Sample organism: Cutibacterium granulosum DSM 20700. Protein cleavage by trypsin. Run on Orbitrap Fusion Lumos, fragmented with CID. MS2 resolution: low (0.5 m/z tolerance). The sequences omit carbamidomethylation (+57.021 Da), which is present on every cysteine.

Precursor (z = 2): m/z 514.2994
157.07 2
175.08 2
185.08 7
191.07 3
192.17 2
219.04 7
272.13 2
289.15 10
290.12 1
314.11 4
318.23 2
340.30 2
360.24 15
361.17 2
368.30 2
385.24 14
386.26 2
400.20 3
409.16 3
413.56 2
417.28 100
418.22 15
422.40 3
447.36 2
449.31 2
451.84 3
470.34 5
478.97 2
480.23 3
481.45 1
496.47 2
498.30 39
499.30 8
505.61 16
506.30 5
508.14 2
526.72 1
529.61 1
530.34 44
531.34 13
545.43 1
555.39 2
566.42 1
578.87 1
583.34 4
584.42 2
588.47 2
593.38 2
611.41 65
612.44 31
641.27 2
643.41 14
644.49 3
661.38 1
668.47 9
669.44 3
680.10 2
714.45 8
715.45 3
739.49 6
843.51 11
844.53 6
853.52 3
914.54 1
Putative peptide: LAEALLGANR
Posterior probability: 0.99
Modified residues: none; Molecular formula: C44H78N14O14; Precursor mass error: +2.0 ppm; Explained intensity: 87%; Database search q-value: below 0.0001; From protein: L-lactate dehydrogenase (ldh, U1FA75); Residues: 246-255; Taxon: Cutibacterium granulosum; Order not shown by the fragments: L1-A2
Identified fragments: 185.08 b2 | 272.13 y2-NH3 | 289.15 y2 | 314.11 b3 | 360.24 y3 | 361.17 y3 iso1 | 385.24 b4 | 386.26 b4 iso1 | 400.20 y4-NH3 | 417.28 y4 | 418.22 y4 iso1 | 422.40 y8²⁺ | 470.34 a5 | 480.23 b5-H2O | 498.30 b5 | 499.30 b5 iso1 | 505.61 parent-H2O²⁺ | 530.34 y5 | 531.34 y5 iso1 | 593.38 b6-H2O | 611.41 b6 | 612.44 b6 iso1 | 643.41 y6 | 644.49 y6 iso1 | 668.47 b7 | 669.44 b7 iso1 | 714.45 y7 | 715.45 y7 iso1 | 739.49 b8 | 843.51 y8 | 844.53 y8 iso1 | 853.52 b9